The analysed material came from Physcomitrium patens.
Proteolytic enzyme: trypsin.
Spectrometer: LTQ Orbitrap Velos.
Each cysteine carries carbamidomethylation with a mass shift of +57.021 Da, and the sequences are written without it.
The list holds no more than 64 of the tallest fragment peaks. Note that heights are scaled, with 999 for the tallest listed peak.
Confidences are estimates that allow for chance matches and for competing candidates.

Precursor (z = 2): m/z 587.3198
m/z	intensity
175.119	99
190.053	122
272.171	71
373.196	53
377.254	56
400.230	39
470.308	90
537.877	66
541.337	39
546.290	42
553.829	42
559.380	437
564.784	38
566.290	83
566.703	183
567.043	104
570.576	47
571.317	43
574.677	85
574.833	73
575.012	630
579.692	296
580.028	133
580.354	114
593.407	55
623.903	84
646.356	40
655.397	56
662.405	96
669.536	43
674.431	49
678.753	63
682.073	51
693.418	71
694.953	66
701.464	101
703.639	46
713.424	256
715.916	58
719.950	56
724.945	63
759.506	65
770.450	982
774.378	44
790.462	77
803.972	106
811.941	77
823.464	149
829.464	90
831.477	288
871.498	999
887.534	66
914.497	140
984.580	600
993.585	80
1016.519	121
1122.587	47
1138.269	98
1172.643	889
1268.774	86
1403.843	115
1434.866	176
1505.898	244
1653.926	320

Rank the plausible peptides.
[Acetyl]-M[Oxidation]ITGGSVVVPR (99%)

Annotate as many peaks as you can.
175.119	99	y1
190.053	122	b1
272.171	71	y2
373.196	53	?
377.254	56	?
400.230	39	?
470.308	90	y4
537.877	66	?
541.337	39	?
546.290	42	?
553.829	42	?
559.380	437	?
564.784	38	?
566.290	83	?
566.703	183	?
567.043	104	?
570.576	47	?
571.317	43	?
574.677	85	?
574.833	73	?
575.012	630	?
579.692	296	?
580.028	133	?
580.354	114	?
593.407	55	?
623.903	84	?
646.356	40	?
655.397	56	?
662.405	96	?
669.536	43	?
674.431	49	?
678.753	63	?
682.073	51	?
693.418	71	?
694.953	66	?
701.464	101	?
703.639	46	?
713.424	256	y7
715.916	58	?
719.950	56	?
724.945	63	?
759.506	65	?
770.450	982	y8
774.378	44	?
790.462	77	?
803.972	106	?
811.941	77	?
823.464	149	?
829.464	90	?
831.477	288	?
871.498	999	y9
887.534	66	?
914.497	140	?
984.580	600	y10
993.585	80	?
1016.519	121	?
1122.587	47	?
1138.269	98	?
1172.643	889	?
1268.774	86	?
1403.843	115	?
1434.866	176	?
1505.898	244	?
1653.926	320	?